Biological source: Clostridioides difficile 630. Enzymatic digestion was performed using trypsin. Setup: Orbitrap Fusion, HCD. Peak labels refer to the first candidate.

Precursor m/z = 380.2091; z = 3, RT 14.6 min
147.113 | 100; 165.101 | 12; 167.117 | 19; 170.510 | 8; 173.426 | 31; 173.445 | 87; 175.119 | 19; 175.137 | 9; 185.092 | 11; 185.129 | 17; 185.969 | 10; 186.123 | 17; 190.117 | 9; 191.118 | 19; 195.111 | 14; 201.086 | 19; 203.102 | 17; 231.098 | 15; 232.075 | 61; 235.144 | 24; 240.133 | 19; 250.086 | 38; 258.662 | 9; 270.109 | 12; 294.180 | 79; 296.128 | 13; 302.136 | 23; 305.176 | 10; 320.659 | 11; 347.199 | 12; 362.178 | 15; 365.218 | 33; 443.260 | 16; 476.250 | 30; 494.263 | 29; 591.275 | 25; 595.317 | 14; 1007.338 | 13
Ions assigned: 147.113: y1, 294.180: y2, 365.218: y3, 494.263: y4, 186.123: b2, 443.260: b4, 476.250: y4-H2O, 302.136: int TEA
Leading candidate: GKKETTEAFK (confidence 0.99)
Chemical formula: C50H83N13O17
Monoisotopic mass: 1137.6030 Da
Error: +2.2 ppm
Explained intensity: 36%
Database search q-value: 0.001
Measured neutral mass: 1137.605 Da
Order not fixed by the main ion series: G1-K2, K3-E4